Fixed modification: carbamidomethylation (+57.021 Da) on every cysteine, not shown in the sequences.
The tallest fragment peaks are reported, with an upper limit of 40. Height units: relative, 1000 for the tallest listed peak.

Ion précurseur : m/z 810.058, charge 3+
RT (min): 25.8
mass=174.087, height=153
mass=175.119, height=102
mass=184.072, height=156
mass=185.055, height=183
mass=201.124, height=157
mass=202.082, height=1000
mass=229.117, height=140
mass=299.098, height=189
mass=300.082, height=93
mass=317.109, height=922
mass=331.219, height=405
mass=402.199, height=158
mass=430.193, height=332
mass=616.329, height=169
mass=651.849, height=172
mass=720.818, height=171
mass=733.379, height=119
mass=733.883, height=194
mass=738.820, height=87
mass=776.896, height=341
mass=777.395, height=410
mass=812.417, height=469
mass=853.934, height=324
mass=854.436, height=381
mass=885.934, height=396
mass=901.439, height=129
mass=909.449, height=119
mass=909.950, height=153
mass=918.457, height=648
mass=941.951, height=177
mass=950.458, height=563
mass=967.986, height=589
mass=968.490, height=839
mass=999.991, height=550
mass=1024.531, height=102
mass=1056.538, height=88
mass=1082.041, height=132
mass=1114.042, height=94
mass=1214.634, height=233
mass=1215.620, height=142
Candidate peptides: {"NSDIVEM[Oxidation]ASYAPLFVNTNDRR": 0.99}
Modifications: oxidation on M7
Chemical formula: C103H162N30O36S
Share of listed intensity explained: 92%
Bonds covered: 12 of 20
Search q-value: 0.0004
What each peak is: a2 (174.09); y1 (175.12); b2-H2O (184.07); b2-NH3 (185.06); int. DI-CO (201.12); b2 (202.08); int. DI (229.12); b3-H2O (299.10); b3-NH3 (300.08); b3 (317.11); y2 (331.22); a4 (402.20); b4 (430.19); y10++ (616.33); y11++ (651.85); y12++ (733.38); y12++ isotope (733.88); y13++ (776.90); y13++ isotope (777.40); y14++ (812.42); y15-CH4SO++ (853.93); y15-CH4SO++ isotope (854.44); y15++ (885.93); y16-CH4SO++ (918.46); y16++ (950.46); y17-CH4SO++ (967.99); y17-CH4SO++ isotope (968.49); y17++ (999.99); y18-CH4SO++ (1024.53); y18++ (1056.54); y19-CH4SO++ (1082.04); y19++ (1114.04); y10-NH3 (1214.63)

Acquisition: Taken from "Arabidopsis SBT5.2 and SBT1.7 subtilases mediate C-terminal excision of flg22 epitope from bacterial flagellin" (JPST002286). Experimental condition: organism: Arabidopsis thaliana; strain: Columbia; material: native 2D gel piece of submerged culture medium; genotype: wild type; medium: B5 liquid medium with 1% sucrose; extract: in-gel Lys-C/trypsin digest. The digest was prepared with trypsin. Fragmentation by HCD; spectra measured on Q Exactive.